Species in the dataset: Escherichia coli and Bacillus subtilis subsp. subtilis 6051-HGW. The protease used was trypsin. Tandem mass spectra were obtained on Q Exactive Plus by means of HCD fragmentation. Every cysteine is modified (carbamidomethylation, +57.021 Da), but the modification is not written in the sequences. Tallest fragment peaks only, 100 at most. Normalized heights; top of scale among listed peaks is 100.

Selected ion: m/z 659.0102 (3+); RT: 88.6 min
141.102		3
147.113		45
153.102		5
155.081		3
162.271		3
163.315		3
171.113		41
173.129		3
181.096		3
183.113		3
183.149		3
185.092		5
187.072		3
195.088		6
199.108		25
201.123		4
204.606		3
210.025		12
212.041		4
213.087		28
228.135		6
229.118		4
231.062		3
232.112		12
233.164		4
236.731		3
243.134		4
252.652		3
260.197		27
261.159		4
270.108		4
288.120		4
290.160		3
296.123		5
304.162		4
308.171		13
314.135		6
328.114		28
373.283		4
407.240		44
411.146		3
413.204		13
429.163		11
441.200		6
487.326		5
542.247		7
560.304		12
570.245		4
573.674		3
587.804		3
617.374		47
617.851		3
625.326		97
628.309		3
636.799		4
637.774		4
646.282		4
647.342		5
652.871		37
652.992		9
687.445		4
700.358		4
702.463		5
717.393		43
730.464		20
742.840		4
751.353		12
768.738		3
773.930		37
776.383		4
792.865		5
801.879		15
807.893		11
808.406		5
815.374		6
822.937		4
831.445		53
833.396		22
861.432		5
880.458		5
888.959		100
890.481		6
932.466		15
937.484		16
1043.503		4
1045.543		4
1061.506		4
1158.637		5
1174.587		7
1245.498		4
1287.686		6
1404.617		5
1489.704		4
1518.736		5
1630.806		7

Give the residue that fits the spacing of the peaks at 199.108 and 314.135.
The gap equals 115.027 and corresponds to aspartate (D), which has a residue mass of 115.027.

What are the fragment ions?
* 147.113 = y1
* 260.197 = y2
* 373.283 = y3
* 487.326 = y4
* 687.445 = y6
* 652.871 = y11(2+)
* 717.393 = y12(2+)
* 773.930 = y13(2+)
* 831.445 = y14(2+)
* 888.959 = y15(2+)
* 937.484 = y16(2+)
* 625.326 = y16(3+)
* 199.108 = b2
* 314.135 = b3
* 429.163 = b4
* 542.247 = b5
* 801.879 = b14(2+)
* 822.937 = y14-17(2+)
* 880.458 = y15-17(2+)
* 181.096 = b2-18
* 296.123 = b3-18
* 411.146 = b4-18
* 792.865 = b14-18(2+)
* 171.113 = a2
* 173.129 = int. SL-28
* 183.113 = int. SL-18
* 185.092 = int. PD-28
* 201.123 = int. SL
* 213.087 = int. PD
* 228.135 = int. LN
* 229.118 = int. DL
* 231.062 = int. DD
* 243.134 = int. LE
* 328.114 = int. PDD
* 441.200 = int. PDDL
* 570.245 = int. PDDLE

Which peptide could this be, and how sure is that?
#1 TPDDLEAFNRESLNLLK - secure